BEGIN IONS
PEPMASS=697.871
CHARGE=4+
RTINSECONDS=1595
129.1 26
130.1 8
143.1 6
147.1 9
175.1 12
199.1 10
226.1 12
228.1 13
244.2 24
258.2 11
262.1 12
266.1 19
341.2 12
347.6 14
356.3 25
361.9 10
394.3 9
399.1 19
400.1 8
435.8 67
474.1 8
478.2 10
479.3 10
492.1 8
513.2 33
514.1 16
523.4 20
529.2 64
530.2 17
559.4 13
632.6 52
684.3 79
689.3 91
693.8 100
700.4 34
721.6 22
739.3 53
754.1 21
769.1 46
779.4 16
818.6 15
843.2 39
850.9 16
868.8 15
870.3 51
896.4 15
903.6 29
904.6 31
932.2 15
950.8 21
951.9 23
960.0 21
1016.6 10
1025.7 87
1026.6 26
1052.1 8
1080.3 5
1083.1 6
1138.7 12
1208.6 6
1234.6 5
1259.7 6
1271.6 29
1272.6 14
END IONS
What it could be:
1) FNHNLLPSETVHKPELSSKTPTSPK (confidence 99%)
Calculated monoisotopic mass: 2787.4555 Da
Explained intensity: 44%
Backbone bonds with an ion: 14 of 24
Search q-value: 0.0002
From protein: Tight junction protein 1 (Tjp1, P39447)
Residues: 1545-1569
Organism: Mus musculus
Order taken from the database: F1-N2, P7-E9, P14-E15, L16-K19, P21-S23
Fragment matches: y1-H2O+ at 129.1, y1+ at 147.1, y2-H2O+ at 226.1, y2+ at 244.2, b2+ at 262.1, b3+ at 399.1, b4+ at 513.2, b4+ iso1 at 514.1, y10++ at 523.4, y5+ at 529.2, y5+ iso1 at 530.2, y19+++ at 684.3, y13++ at 700.4, b6+ at 739.3, y14++ at 769.1, y15++ at 818.6, y23+++ at 843.2, y16++ at 868.8, y19++ at 1025.7, b19++ at 1080.3, y21++ at 1138.7, b11-H2O+ at 1234.6, y12+ at 1271.6, y12+ iso1 at 1272.6

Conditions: Sampled organism(s): Mus musculus. Experimental condition: strain: Swiss; material: brain synaptic membrane fraction; time: postnatal day 15; extract: co-immunoprecipitation, on-bead tryptic digest. The sample was digested using trypsin. These are HCD spectra acquired on Orbitrap Fusion. Fragment m/z values are accurate only to about 0.5.